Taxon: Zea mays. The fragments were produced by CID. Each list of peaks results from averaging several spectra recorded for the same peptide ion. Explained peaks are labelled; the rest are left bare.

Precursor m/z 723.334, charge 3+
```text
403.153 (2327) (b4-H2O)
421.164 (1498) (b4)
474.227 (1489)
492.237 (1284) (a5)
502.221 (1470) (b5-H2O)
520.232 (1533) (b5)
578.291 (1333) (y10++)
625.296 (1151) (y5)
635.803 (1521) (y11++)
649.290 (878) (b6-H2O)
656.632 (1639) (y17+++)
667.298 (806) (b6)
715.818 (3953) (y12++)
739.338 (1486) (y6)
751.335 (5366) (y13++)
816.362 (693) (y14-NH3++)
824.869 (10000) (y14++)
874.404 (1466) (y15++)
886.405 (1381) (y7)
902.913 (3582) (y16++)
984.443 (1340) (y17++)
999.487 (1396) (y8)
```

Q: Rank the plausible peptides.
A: EAYGVFAC[+57.0215]N[+0.9840]GVLFNHESPR
Probability correct: 99%
Other candidates: none